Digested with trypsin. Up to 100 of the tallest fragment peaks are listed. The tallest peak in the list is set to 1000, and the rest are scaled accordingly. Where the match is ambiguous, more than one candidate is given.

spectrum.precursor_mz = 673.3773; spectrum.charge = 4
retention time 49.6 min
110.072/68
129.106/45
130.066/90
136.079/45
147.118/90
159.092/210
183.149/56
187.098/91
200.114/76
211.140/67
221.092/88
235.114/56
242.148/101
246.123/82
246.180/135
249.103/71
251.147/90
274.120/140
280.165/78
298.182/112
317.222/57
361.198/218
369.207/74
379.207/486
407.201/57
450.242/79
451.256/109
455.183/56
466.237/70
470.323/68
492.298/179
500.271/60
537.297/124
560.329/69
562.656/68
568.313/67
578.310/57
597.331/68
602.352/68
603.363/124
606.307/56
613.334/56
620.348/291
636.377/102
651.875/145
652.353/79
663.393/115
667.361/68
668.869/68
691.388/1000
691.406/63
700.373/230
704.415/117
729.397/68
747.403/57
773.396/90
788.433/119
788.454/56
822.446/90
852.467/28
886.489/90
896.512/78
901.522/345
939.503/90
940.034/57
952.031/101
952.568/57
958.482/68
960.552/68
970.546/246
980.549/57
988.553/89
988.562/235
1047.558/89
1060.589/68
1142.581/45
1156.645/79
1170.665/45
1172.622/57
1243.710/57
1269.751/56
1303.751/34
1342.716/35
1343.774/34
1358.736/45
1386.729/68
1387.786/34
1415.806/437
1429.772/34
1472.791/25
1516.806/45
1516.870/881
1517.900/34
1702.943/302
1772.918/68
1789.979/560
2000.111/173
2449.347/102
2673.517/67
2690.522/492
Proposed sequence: LQHIQAPLSWTLVRPHIYGYAVK
Conf.: 99%
Other possibilities: nothing close
Formula: C128H196N34O30 | Share of listed intensity explained: 63% | Cleavages seen: 16 of 22
Identified fragments: [(246.180, "y2"), (317.222, "y3"), (537.297, "y5"), (700.373, "y6"), (1047.558, "y9"), (651.875, "y11^2"), (1415.806, "y12"), (1516.870, "y13"), (1702.943, "y14"), (568.313, "y14^3"), (1789.979, "y15"), (597.331, "y15^3"), (952.031, "y16^2"), (2000.111, "y17"), (1156.645, "y20^2"), (2449.347, "y21"), (242.148, "b2"), (379.207, "b3"), (492.298, "b4"), (620.348, "b5"), (691.388, "b6"), (788.433, "b7"), (901.522, "b8"), (988.562, "b9"), (1772.918, "y15-17"), (886.489, "y15-18^2"), (361.198, "b3-18"), (602.352, "b5-18"), (970.546, "b9-18"), (663.393, "a6"), (668.869, "precursor-18^4"), (221.092, "internal-YG"), (246.123, "internal-SW-28"), (274.120, "internal-SW"), (450.242, "internal-HIQA"), (110.072, "H immonium"), (159.092, "W immonium")]